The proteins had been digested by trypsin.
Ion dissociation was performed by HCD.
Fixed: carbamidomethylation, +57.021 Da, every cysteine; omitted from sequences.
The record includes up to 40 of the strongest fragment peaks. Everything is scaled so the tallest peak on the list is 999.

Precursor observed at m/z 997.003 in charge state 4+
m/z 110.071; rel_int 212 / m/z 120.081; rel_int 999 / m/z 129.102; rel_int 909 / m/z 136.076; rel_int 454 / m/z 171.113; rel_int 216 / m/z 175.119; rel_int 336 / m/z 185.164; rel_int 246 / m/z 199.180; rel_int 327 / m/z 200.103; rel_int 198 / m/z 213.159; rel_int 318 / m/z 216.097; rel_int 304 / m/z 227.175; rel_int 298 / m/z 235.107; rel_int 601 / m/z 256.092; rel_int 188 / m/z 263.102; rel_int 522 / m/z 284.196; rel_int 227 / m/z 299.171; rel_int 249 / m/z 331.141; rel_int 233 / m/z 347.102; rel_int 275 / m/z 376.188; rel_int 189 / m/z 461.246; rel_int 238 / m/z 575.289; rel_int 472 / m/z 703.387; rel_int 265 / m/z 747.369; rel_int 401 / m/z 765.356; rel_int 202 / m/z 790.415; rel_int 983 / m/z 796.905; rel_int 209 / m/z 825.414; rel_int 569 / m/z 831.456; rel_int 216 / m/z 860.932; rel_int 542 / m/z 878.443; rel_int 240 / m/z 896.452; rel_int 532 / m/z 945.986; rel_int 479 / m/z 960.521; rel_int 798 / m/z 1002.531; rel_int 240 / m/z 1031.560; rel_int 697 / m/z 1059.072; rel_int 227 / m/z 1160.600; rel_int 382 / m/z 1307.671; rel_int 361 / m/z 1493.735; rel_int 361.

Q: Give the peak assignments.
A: 175.119 -> y(1) +R, 461.246 -> y(4) +GQT, 575.289 -> y(5) +N, 703.387 -> y(6) +K, 790.415 -> y(7) +S, 960.521 -> y(9) +GI, 1031.560 -> y(10) +A, 1160.600 -> y(11) +E, 1307.671 -> y(12) +F, 1493.735 -> y(14) +GE, 747.369 -> y(14)(2+), 796.905 -> y(15)(2+) +V, 825.414 -> y(16)(2+) +G, 860.932 -> y(17)(2+) +A, 896.452 -> y(18)(2+) +A, 945.986 -> y(19)(2+) +V, 1002.531 -> y(20)(2+) +I, 1059.072 -> y(21)(2+) +L, 263.102 -> b(2) +DF, 376.188 -> b(3) +I, 765.356 -> b(6) +KNM(+15.99), 878.443 -> b(7) +I, 235.107 -> a(2), 171.113 -> internal AV, 185.164 -> internal VL-28, 199.180 -> internal LI-28, 200.103 -> internal QA, 213.159 -> internal VL, 216.097 -> internal SQ, 227.175 -> internal LI, 284.196 -> internal AVL, 299.171 -> internal VAAG, 331.141 -> internal CAV, 347.102 -> internal ADC, 120.081 -> F immonium

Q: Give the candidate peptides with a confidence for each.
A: DFIKNM(+15.99)ITGTSQADCAVLIVAAGVGEFEAGISKNGQTR (prob. 99%)